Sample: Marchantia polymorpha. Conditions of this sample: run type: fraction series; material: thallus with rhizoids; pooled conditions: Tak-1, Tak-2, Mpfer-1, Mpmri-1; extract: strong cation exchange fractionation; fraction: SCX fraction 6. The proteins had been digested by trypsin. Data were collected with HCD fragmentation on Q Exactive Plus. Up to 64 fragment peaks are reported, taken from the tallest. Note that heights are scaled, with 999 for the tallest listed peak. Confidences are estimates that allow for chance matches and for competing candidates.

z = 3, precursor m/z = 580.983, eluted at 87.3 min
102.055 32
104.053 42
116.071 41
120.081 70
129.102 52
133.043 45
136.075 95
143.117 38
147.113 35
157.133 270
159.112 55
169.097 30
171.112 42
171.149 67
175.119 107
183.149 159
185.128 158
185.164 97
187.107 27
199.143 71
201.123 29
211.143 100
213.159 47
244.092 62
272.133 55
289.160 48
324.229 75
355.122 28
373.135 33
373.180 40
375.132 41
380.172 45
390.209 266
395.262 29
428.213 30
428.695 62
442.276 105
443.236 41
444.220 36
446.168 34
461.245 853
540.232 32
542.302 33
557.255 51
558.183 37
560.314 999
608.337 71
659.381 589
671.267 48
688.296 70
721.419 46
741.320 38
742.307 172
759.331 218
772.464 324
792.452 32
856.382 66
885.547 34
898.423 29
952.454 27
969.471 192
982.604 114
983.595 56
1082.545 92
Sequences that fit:
1) ALENEMAPILVVATNR, highly likely
Modified residues: none; Elemental formula: C75H129N21O24S; Theoretical neutral mass: 1739.9240 Da; Bond coverage: 13 of 15; Protein match: RuvB-like helicase (AXG93_1617s1250, A0A176W6I0); Location: 312-327; Protein's organism: Marchantia polymorpha; Stretches of unproven order: A1-L2, E3-N4
Interpreted peaks: y1 (175.119); y2 (289.160); y3 (390.209); y4 (461.245); y5 (560.314); y6 (659.381); y7 (772.464); y8 (885.547); y9 (982.604); b2 (185.128); b4 (428.213); b5 (557.255); b6 (688.296); b7 (759.331); b8 (856.382); b9 (969.471); b10 (1082.545); y2-NH3 (272.133); y3-NH3 (373.180); y4-H2O (443.236); y4-NH3 (444.220); y5-H2O (542.302); b5-NH3 (540.232); b6-NH3 (671.267); b7-H2O (741.320); b7-NH3 (742.307); a2 (157.133); internal VA-CO (143.117); internal AP (169.097); internal VA (171.112); internal VV-CO (171.149); internal PI-CO (183.149); internal LV-CO (185.164); internal VV (199.143); internal PI (211.143); internal LV (213.159); internal EN (244.092); internal PIL (324.229); internal ENE-H2O (355.122); internal ENE (373.135); internal NEM (375.132); internal APIL (395.262); internal NEMA (446.168); Imm-E (102.055); Imm-M (104.053)